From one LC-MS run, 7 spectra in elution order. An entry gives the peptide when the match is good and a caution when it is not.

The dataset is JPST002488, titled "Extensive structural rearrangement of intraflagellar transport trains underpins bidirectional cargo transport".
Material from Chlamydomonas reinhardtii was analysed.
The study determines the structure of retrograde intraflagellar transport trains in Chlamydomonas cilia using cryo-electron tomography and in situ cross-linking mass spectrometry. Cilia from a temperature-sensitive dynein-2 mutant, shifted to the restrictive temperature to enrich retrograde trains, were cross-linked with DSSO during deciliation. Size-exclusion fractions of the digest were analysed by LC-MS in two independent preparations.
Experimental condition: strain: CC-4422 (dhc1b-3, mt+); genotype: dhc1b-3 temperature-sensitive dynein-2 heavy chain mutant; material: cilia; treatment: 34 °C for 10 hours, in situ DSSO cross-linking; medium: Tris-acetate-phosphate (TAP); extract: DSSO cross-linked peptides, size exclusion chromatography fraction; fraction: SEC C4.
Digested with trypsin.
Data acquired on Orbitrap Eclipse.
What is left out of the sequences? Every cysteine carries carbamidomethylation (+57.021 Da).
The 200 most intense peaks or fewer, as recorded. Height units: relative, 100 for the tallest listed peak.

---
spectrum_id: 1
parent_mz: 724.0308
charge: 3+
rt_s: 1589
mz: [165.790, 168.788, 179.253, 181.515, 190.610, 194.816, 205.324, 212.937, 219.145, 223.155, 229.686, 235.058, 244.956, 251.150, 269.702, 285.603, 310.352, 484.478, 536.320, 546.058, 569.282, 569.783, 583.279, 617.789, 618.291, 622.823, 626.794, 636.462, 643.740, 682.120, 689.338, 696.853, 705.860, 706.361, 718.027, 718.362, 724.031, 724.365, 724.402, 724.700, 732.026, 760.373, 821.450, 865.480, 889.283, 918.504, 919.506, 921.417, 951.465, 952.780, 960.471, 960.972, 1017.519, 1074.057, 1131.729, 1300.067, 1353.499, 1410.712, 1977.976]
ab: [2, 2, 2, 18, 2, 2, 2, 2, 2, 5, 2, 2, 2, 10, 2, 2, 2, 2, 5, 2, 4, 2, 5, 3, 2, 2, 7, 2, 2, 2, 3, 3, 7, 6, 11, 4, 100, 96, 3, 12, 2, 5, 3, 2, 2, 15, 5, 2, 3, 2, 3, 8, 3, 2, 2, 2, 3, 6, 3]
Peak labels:
536.320	y4
821.450	y7
918.504	y8
1410.712	y14
705.860	y14^2
960.471	y19^2
251.150	b2
689.338	b6
760.373	b7
583.279	b12^2
626.794	b13^2
696.853	y14-H2O^2
951.465	y19-H2O^2
617.789	b13-H2O^2
223.155	a2
718.027	precursor-H2O^3
724.031	precursor^3
618.291	b13-H2O^2 isotope
706.361	y14^2 isotope
718.362	precursor-H2O^3 isotope
724.365	precursor^3 isotope
724.700	precursor^3 2nd isotope
919.506	y8 isotope
Putative peptide: HLATEHAPGGGHSPVADLTFR
Conf.: 90%

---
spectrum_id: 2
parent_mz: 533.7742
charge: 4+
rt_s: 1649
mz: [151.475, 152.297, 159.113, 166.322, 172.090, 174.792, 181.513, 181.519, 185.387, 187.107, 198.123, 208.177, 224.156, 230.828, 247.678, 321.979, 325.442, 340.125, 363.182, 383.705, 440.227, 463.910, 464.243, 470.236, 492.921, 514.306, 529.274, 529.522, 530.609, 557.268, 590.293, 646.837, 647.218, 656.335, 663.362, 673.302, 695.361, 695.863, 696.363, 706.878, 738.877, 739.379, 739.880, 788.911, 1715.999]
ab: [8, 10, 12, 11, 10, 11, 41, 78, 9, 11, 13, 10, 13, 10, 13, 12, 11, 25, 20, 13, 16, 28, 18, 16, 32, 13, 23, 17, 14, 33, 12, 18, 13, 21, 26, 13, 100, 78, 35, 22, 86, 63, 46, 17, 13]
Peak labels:
590.293	y10^2
646.837	y11^2
695.361	y12^2
463.910	y12^3
738.877	y13^2
492.921	y13^3
470.236	b4
557.268	b5
656.335	b6
663.362	y12-CH4SO^2
706.878	y13-CH4SO^2
340.125	b3-NH3
529.274	precursor-H2O^4
529.522	precursor-NH3^4
159.113	internal SV-CO
187.107	internal SV
464.243	y12^3 isotope
695.863	y12^2 isotope
696.363	y12^2 2nd isotope
739.379	y13^2 isotope
739.880	y13^2 2nd isotope
Putative peptide: QNNLSVSPLM(ox)DRDKNGISK
Conf.: 90%

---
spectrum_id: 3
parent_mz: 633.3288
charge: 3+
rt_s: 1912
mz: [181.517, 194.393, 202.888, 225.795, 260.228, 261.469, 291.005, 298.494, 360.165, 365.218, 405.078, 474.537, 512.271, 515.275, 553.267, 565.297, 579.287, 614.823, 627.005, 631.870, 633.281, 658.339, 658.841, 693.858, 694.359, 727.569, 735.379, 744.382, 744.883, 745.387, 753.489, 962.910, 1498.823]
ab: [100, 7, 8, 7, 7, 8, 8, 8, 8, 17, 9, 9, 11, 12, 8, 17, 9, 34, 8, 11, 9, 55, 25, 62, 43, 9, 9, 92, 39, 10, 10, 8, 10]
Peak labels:
515.275	y10^2
614.823	y13^2
658.339	y14^2
693.858	y15^2
744.382	y16^2
512.271	b5
735.379	y16-H2O^2
565.297	b6-H2O
658.841	y14^2 isotope
694.359	y15^2 isotope
744.883	y16^2 isotope
745.387	y16^2 2nd isotope
Putative peptide: (pyro)-QVSITASGAAPTGRPTTSGR
Conf.: 90%

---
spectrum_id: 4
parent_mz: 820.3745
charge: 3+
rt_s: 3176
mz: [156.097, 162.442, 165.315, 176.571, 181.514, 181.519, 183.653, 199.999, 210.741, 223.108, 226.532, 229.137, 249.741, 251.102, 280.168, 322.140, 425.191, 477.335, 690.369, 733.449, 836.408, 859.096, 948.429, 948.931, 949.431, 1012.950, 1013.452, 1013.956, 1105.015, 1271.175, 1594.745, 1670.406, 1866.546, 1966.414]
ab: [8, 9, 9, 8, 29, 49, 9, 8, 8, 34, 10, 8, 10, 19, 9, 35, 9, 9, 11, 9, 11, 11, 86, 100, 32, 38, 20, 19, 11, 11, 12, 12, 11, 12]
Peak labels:
948.429	y15^2
1012.950	y16^2
1105.015	y18^2
251.102	b2
322.140	b3
223.108	a2
948.931	y15^2 isotope
949.431	y15^2 2nd isotope
1013.452	y16^2 isotope
1013.956	y16^2 2nd isotope
Putative peptide: SYALEPLCNQDFFEGCRQPK
Conf.: 60%
Next best: other, 40%

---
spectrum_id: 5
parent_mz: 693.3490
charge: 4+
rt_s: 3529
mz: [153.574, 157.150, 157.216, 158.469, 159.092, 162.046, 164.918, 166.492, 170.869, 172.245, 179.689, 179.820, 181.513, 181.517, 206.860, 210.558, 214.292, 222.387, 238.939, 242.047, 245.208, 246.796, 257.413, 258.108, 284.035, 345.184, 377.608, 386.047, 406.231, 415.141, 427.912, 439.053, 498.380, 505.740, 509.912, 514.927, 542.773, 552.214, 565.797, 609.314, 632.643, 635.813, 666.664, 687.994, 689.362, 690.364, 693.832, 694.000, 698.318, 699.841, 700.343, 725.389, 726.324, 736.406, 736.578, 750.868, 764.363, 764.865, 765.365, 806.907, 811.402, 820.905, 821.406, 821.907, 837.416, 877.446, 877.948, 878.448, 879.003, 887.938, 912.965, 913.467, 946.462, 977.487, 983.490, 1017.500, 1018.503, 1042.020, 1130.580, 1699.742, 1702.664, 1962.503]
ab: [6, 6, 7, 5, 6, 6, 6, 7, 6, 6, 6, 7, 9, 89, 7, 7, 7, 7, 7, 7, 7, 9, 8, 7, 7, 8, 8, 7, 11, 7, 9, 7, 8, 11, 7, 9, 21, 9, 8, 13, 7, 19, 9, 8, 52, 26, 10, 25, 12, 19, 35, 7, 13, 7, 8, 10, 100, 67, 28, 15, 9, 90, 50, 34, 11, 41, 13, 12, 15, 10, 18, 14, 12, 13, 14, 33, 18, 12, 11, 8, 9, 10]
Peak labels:
406.231	y4
689.362	y6
345.184	y6^2
946.462	y8
1017.500	y9
1130.580	y10
565.797	y10^2
542.773	b9^2
635.813	b10^2
699.841	b11^2
764.363	b12^2
509.912	b12^3
820.905	b13^2
877.446	b14^2
912.965	b15^2
977.487	b16^2
258.108	internal QE
159.092	immonium W
690.364	y6 isotope
764.865	b12^2 isotope
765.365	b12^2 2nd isotope
821.406	b13^2 isotope
821.907	b13^2 2nd isotope
877.948	b14^2 isotope
878.448	b14^2 2nd isotope
913.467	b15^2 isotope
1018.503	y9 isotope
Putative peptide: RTPIRTDDEWQELIAEQPWTASK
Conf.: 90%

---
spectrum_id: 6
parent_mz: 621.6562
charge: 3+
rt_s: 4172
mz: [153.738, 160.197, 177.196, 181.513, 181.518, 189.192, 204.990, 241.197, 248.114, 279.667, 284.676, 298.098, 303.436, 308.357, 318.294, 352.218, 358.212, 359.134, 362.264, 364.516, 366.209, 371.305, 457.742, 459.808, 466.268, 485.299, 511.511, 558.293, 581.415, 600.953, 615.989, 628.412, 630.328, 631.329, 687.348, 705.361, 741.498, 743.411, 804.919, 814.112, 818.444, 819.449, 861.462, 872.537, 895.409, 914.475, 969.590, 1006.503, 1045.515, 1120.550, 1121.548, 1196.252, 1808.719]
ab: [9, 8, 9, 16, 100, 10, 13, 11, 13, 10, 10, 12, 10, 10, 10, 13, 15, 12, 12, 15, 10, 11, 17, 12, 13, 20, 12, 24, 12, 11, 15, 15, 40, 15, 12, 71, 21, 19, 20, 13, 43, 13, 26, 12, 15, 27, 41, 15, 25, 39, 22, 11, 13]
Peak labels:
558.293	y4
705.361	y5
818.444	y6
1006.503	y8
1120.550	y10
630.328	b5
743.411	b6
914.475	b9
457.742	b9^2
1045.515	b10
687.348	y5-H2O
631.329	b5 isotope
819.449	y6 isotope
1121.548	y10 isotope
Putative peptide: CDKIIIGGGMIFTFYK
Conf.: 90%
Further peaks fit a co-eluting peptide: AAIADCHGVPMLLNLIR (3+, m/z 622.00): y5 628.412, y6 741.498, y7 872.537, b9 895.409, y8 969.590

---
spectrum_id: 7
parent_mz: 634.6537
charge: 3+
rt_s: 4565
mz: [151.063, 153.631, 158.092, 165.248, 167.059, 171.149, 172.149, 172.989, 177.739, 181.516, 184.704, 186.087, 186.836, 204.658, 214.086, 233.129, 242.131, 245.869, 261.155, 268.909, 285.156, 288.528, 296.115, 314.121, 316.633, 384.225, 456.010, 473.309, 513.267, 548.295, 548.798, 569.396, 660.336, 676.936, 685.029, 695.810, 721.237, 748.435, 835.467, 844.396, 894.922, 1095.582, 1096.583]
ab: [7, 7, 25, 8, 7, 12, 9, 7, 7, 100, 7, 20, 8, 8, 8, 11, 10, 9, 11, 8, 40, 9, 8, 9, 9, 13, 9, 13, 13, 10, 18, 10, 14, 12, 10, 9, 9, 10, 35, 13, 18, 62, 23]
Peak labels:
261.155	y2
473.309	y4
748.435	y6
835.467	y7
1095.582	y9
548.295	y9^2
186.087	b2
285.156	b3
384.225	b4
513.267	b5
660.336	b6
158.092	a2
1096.583	y9 isotope
Putative peptide: NAVVEFM(ox)PYSFQLVNK
Conf.: 99%